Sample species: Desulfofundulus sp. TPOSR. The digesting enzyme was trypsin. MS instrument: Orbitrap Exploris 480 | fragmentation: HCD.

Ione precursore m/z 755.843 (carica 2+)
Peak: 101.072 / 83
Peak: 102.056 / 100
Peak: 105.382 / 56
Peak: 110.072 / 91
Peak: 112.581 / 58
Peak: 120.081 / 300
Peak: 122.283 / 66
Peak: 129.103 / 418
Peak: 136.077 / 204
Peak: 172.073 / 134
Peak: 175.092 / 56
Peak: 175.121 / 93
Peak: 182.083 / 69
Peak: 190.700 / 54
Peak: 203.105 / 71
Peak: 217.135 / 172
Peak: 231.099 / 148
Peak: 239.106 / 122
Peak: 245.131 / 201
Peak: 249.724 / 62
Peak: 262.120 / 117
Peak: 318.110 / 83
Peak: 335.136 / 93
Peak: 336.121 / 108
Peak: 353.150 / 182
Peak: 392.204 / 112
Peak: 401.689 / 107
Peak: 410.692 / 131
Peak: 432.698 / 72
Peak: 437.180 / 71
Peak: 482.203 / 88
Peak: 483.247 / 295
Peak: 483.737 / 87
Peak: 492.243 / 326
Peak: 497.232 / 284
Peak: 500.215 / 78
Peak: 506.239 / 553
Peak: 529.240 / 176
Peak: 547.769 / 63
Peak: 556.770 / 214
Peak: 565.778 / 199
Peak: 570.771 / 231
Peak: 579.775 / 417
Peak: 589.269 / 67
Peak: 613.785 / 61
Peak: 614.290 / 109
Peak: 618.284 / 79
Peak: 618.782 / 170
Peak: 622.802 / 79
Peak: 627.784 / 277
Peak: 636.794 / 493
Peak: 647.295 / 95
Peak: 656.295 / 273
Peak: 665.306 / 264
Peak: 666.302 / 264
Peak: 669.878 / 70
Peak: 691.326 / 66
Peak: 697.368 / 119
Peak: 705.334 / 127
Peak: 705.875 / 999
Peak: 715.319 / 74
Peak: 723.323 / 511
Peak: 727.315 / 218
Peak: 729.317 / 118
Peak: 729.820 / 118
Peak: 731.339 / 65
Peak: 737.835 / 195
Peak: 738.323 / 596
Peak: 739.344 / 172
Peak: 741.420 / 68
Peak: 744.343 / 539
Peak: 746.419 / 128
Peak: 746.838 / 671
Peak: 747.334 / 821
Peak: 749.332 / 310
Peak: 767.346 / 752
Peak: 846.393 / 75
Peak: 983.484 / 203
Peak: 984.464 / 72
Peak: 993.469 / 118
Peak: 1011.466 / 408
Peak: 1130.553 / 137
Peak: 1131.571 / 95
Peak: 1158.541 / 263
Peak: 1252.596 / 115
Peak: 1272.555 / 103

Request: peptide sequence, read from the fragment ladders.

With a charge of 2+, the precursor at m/z 755.843 amounts to 1509.671 Da as a neutral molecule.

Stepping through the y ions from the C-terminus, beginning from water plus a proton (19.018):
y1 182.083: +163.065 = Y
y2 239.106: +57.023 = G
y3 353.150: +114.044 = N
y4 500.215: +147.065 = F
y5 647.295: +147.080 = F
y6 744.343: +97.048 = P
y 1252.596: +508.253 = a gap, not read here
From the last y ion to the whole peptide (MH+): 258.08 = a gap consistent with E + E

With a proton (1.007) as the starting point, the b ladder from the N-terminus reads:
b 529.240: +528.233 = a gap, not read here
b 666.302: +137.062 = H
b 767.346: +101.044 = T
b 1011.466: +244.120 = a gap that may be F + P, or L/I + M (this step gives no order)
b 1158.541: +147.075 = F
From the final b ion to the full peptide (MH+, water subtracted): 334.13 = a gap, not read here

From b 529.240, y 1252.596 and the neutral mass: 270.15 = a gap that may be N + R (this step gives no order)

Sequence with mass gaps: <258.08><270.15>HTPFFNGY.

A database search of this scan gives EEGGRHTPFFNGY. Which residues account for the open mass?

The gap of 258.08 is EE, calculated 258.085.
The gap of 270.15 is GGR, calculated 270.144.
Peptide mass: 1509.664 Da (calculated).

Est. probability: 99%
Peak assignments: 102.06 a1; 110.07 imm(H); 120.08 imm(F); 136.08 imm(Y); 172.07 int. NG; 182.08 y1; 217.14 int. PF-CO; 231.10 a2; 239.11 y2; 245.13 int. PF; 262.12 int. FN; 335.14 y3-H2O; 336.12 y3-NH3; 353.15 y3; 432.70 b8(2+); 482.20 y4-H2O; 497.23 b9-H2O(2+); 500.22 y4; 506.24 b9(2+); 529.24 b5; 570.77 b10-H2O(2+); 579.78 b10(2+); 618.28 y11-NH3(2+); 627.78 b11-H2O(2+); 636.79 b11(2+); 647.30 y5; 656.30 b12-H2O(2+); 665.31 b12(2+); 666.30 b6; 691.33 y12(2+); 727.32 y6-NH3; 744.34 y6; 746.84 parent-H2O(2+); 747.33 parent-NH3(2+); 749.33 b7-H2O; 767.35 b7; 846.39 b8-H2O; 993.47 b9-H2O; 1011.47 b9; 1130.55 a10; 1158.54 b10; 1252.60 y11